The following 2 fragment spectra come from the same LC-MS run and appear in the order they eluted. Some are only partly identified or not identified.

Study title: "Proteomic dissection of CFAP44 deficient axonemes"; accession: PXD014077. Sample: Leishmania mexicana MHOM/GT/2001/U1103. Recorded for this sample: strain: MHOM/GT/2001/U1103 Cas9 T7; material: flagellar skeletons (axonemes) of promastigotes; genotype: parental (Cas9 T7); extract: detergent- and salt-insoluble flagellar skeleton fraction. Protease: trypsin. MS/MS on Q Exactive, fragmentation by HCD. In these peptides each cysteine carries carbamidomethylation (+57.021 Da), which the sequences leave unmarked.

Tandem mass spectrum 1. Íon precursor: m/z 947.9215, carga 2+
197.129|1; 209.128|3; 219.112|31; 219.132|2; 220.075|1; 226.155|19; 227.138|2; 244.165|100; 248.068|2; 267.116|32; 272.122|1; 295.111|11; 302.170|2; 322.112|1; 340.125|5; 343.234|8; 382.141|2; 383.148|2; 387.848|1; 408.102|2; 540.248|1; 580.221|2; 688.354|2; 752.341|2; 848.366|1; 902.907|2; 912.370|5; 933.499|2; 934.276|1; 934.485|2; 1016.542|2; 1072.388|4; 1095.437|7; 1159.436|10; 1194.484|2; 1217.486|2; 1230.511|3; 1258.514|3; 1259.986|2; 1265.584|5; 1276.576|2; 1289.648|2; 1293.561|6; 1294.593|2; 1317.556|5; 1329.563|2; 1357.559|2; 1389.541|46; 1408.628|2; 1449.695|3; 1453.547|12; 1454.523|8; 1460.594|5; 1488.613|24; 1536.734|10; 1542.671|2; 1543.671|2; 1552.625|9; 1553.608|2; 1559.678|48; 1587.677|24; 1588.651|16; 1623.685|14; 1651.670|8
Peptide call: YMSCCLM[+15.9949]YRGDVVPK
Probability: 0.90
Precursor error: +2.0 ppm
Matched peaks:
ion	m/z
y2	244.165
y3	343.234
y8	933.499
b2	295.111
b3	382.141
b11	1453.547
b12	1552.625
b13	1651.670
y2-H2O	226.155
y2-NH3	227.138
y12-CH4SO	1449.695
y13-CH4SO	1536.734
b9-CH4SO	1217.486
b11-CH4SO	1389.541
b12-CH4SO	1488.613
b13-CH4SO	1587.677
a2	267.116
a13	1623.685
int GDV	272.122
int SCC	408.102

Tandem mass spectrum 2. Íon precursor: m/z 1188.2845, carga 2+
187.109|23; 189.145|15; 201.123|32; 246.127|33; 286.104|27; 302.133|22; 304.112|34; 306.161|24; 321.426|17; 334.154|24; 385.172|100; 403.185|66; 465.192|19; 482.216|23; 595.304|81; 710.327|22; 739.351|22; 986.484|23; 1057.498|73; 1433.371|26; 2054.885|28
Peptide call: unassigned